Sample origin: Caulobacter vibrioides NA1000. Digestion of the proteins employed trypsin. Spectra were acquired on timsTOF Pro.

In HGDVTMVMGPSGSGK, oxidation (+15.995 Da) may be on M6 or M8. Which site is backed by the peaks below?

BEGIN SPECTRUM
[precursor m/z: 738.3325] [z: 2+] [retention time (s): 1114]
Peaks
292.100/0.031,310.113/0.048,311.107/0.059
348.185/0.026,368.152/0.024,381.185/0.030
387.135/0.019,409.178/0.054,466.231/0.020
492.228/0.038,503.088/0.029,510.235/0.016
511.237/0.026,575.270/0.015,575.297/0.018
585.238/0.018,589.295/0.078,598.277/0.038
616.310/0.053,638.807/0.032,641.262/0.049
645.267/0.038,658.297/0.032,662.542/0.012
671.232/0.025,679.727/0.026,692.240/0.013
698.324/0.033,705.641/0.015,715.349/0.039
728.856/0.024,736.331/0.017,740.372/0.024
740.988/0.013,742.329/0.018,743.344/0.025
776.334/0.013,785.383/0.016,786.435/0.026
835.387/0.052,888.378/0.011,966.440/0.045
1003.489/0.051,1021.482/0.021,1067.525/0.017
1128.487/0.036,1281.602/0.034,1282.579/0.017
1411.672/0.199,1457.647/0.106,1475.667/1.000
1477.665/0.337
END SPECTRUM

Compatible with b6 at 641.262, y8 at 736.331 and y9 at 835.387: M8. Not compatible: M6. The modification sits at M8, so the peptide is HGDVTMVM(ox)GPSGSGK.

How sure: 0.99
Peak annotations: precursor at 1475.667, y7 at 589.295, b4 at 409.178, y9 at 835.387, y11-CH4SO at 1003.489, b6 at 641.262, b3 at 310.113, y10 at 966.440, b5-H2O at 492.228, b11 at 1128.487, y13 at 1281.602, b3-H2O at 292.100, y4 at 348.185, y8 at 736.331, b5 at 510.235, y12-NH3(2+) at 575.270